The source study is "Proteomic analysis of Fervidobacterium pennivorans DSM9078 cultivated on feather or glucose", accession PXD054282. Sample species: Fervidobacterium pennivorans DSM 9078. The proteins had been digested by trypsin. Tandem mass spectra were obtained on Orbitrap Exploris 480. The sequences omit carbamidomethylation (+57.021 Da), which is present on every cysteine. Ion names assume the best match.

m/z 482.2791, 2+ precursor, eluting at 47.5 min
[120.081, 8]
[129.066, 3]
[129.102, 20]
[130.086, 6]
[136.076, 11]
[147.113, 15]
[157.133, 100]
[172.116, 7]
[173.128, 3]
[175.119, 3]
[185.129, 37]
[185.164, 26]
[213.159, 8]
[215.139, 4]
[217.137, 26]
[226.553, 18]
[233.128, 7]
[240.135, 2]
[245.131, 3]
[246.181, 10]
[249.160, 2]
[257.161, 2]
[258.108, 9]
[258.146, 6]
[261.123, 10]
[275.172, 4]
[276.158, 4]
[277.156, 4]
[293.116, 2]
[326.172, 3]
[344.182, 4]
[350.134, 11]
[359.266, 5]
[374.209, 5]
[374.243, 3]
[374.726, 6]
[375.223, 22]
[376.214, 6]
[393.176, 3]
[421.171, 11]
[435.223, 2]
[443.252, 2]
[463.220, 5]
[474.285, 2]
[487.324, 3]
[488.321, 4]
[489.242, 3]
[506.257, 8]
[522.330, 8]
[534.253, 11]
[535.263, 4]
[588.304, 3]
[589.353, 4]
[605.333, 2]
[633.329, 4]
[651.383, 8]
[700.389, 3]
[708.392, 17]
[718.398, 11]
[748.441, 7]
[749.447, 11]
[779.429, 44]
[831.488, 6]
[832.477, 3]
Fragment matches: 157.133: a2; 779.429: y7; 185.129: b2; 185.164: LV-CO internal; 129.102: y1-H2O; 708.392: y6; 147.113: y1; 136.076: immonium Y; 350.134: GEY internal; 421.171: AGEY internal; 246.181: y2; 258.108: AGE internal; 213.159: LV internal; 522.330: y4; 130.086: y1-NH3; 359.266: y3; 463.220: GEYL internal; 277.156: YL internal; 129.066: AG internal; 293.116: EY internal; 249.160: YL-CO internal
Likeliest peptide: ALAGEYLVK [99%]
PTMs: none | Calculated mass: 962.5437 Da | Precursor mass error: -0.0 ppm | Bonds covered: 6 of 8 | Protein match: L-glutamate gamma-semialdehyde dehydrogenase (Ferpe_1995, H9UEV0) | Location: 247-255 | Order taken from the database: A1-L2, G4-E5